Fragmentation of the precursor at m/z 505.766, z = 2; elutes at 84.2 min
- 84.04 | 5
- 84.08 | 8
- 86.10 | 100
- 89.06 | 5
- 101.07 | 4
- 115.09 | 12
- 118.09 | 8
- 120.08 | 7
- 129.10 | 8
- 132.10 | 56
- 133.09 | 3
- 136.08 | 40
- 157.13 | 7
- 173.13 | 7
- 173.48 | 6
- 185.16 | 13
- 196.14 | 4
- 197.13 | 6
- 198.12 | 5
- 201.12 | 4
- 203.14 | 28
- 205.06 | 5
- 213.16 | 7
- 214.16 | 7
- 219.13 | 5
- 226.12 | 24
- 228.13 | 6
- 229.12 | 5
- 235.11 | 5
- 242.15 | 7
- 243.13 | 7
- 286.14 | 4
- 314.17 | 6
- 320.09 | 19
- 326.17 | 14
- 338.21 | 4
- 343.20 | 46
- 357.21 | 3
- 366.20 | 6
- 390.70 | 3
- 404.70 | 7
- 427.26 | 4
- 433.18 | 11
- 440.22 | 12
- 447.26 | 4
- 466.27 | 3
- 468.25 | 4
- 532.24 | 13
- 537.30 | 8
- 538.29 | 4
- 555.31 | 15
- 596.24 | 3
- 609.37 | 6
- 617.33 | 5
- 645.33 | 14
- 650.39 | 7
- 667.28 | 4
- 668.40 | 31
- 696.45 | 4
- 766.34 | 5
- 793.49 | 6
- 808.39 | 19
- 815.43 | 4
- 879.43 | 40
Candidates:
  VLDGM[Oxidation]IYAI: 0.98
Theoretical neutral mass: 1009.5154 Da
Source protein: Kelch-like protein 28 (KLHL28, Q9NXS3)
Protein positions: 430-438
Protein's organism: Homo sapiens
Precursor neutral mass: 1009.517 Da
Peak annotations: Imm-L/I = 86.10 | y1 = 132.10 | Imm-Y = 136.08 | a2 = 185.16 | internal LD-CO = 201.12 | y2 = 203.14 | internal GM[Oxidation] = 205.06 | b2 = 213.16 | internal LD = 229.12 | internal YA = 235.11 | internal LDG = 286.14 | internal DGM[Oxidation] = 320.09 | y3 = 366.20 | internal LDGM[Oxidation] = 433.18 | b5-CH4SO = 468.25 | b5 = 532.24 | a6 = 617.33 | b6 = 645.33 | b7 = 808.39 | b8-CH4SO = 815.43 | b8 = 879.43

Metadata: Taxonomy: Homo sapiens. Sample conditions: run type: fraction series; strain: SK-N-MC expressing HLA-A*02:01; material: cells; health: Ewing sarcoma; treatment: interferon gamma; dose: 100 IU/mL; time: 24 h; extract: HLA class I peptides (bb7.2 immunoprecipitation); fraction: 1. Measurement was carried out with no protease digestion. Instrument: Orbitrap Fusion (fragmentation by HCD).